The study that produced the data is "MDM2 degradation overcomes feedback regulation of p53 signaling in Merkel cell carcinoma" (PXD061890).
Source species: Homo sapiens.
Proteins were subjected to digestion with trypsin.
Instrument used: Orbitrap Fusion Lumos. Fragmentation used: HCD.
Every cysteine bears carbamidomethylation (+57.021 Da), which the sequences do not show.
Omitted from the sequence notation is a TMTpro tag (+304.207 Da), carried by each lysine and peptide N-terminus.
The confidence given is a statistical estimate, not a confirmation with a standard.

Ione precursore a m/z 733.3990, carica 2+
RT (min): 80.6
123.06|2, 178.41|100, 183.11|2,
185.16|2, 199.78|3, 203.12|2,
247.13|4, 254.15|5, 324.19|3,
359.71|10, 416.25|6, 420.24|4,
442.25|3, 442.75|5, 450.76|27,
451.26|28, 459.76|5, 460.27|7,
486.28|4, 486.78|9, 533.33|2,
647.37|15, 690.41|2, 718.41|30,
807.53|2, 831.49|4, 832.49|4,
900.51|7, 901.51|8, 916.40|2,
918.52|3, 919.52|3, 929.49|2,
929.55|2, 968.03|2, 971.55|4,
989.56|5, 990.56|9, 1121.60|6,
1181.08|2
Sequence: DLNALSAMVLD
Conf.: almost certain
Other contenders: none in contention
Monoisotopic mass: 1464.7819 Da
Explained intensity: 25%
Cleavages seen: 8 of 10
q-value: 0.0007
From protein: NEDD4-binding protein 1 (N4BP1, O75113)
Peak annotations:
247.13: y2
420.24: b1
533.33: b2
647.37: b3
690.41: a4
718.41: b4
831.49: b5
832.49: b5 M+1
900.51: b6-H2O
918.52: b6
919.52: b6 M+1
971.55: b7-H2O
989.56: b7